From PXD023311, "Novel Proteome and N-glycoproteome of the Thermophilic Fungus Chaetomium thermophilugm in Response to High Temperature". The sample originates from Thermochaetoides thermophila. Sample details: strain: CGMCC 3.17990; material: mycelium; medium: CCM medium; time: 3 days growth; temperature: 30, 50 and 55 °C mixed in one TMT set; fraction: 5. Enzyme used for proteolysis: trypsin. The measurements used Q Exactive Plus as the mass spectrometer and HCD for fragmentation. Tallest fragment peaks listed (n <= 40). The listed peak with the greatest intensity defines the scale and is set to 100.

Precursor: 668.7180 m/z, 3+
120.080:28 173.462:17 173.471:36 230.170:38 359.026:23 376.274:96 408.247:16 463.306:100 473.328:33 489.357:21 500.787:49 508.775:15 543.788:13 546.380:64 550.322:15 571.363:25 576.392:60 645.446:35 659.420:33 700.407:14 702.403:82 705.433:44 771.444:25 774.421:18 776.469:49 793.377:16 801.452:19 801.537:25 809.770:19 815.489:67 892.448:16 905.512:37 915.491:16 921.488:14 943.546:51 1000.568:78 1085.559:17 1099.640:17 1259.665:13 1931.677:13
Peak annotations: 230.170 = whole tag, 376.274 = y1, 463.306 = y2, 571.363 = b3, 576.392 = y3, 702.403 = b4, 705.433 = y4, 776.469 = y5, 815.489 = b5, 905.512 = y6, 943.546 = b6, 1000.568 = b7, 1099.640 = b8
Rank 1: (tmt)-VLEMLQGVEAELSK(tmt) - 99%
Modifications: a TMT 6/10/11-plex tag on the N-terminus and a TMT 6/10/11-plex tag on K14; Formula: C83[13C]8H156N18[15N]2O27S; Precursor mass error: -2.8 ppm; Share of listed intensity explained: 54%; Bonds covered: 11 of 13; From protein: ABC1 atypical kinase-like domain-containing protein (CTHT_0067700, G0SGV4); Residues: 228-241; Precursor neutral mass: 2003.132 Da
Looks chimeric with: (tmt)-ELTIDNTSVGVVGIK(tmt), charge 3, m/z 668.40; its peaks: 489.357 = y2, 546.380 = y3, 645.446 = y4, 801.452 = b5, 801.537 = y6, 915.491 = b6, 1259.665 = b10